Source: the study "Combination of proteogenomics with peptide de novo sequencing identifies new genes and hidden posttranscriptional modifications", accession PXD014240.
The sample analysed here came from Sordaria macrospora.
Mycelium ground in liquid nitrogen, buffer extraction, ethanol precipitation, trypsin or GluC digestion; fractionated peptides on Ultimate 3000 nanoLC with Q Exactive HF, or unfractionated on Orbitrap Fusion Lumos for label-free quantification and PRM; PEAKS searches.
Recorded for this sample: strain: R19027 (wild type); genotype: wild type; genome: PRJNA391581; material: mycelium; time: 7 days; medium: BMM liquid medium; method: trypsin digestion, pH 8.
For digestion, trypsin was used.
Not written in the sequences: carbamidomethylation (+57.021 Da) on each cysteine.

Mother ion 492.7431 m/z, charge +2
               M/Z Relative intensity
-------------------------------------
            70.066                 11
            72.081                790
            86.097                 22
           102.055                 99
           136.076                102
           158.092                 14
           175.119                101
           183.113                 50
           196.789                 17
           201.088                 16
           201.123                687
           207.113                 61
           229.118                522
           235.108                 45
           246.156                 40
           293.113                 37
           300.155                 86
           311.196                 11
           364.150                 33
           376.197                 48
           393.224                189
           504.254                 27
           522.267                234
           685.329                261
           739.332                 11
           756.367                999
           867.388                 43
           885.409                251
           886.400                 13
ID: VEAYEFAR - 99%
Molecular formula: C45H65N11O14
Calculated monoisotopic mass: 983.4712 Da
Backbone bonds with an ion: 7 of 7
Protein: Importin N-terminal domain-containing protein (SMACR_04965, A0A8S8ZZS3)
Taxon: Sordaria macrospora
Neutral mass: 983.472 Da
Order taken from the database: none
What each peak is:
  72.081 Imm-V
  102.055 Imm-E
  136.076 Imm-Y
  158.092 y1-NH3
  175.119 y1
  201.088 int. EA
  201.123 a2
  207.113 int. AY-CO
  229.118 b2
  235.108 int. AY
  246.156 y2
  293.113 int. YE
  300.155 b3
  364.150 int. EAY
  376.197 y3-NH3
  393.224 y3
  504.254 y4-H2O
  522.267 y4
  685.329 y5
  739.332 b6
  756.367 y6
  885.409 y7